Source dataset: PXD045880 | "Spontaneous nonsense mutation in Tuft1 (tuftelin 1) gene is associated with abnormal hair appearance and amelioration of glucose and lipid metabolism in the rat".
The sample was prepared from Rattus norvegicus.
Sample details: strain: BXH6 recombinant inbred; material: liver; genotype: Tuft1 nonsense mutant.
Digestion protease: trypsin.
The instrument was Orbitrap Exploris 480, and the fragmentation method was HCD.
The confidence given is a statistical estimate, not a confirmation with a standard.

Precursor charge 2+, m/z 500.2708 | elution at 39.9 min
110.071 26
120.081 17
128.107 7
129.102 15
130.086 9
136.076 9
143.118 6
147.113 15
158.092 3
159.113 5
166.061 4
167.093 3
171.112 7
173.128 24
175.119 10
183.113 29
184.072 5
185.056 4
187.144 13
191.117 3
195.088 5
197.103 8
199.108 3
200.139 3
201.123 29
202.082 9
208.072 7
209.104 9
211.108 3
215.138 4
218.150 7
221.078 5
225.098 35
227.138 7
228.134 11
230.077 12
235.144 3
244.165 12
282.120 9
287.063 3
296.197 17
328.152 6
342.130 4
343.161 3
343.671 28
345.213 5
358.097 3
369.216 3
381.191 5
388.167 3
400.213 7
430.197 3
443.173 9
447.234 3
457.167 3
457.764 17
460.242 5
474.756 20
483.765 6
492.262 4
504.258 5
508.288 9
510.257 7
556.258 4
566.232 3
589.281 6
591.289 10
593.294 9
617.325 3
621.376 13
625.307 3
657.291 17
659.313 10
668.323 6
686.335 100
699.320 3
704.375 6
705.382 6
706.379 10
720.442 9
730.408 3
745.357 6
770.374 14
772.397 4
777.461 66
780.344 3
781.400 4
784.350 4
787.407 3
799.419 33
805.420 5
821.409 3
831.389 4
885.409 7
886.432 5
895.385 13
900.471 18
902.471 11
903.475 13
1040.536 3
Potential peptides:
1. VTLPEDTPK: high
Molecular formula: C44H74N10O16; Intensity explained: 37%; Bonds covered: 8 of 8; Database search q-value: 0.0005; Order not shown by the fragments: none
Matched peaks:
y1-H2O 129.102
y1-NH3 130.086
y1 147.113
a2 173.128
b2-H2O 183.113
b2 201.123
y2-NH3 227.138
y2 244.165
b3-H2O 296.197
internal PED 342.130
y6^2 343.671
y3 345.213
y7^2 400.213
y4 460.242
y5 589.281
y6-H2O 668.323
y6 686.335
y7 799.419
y8 900.471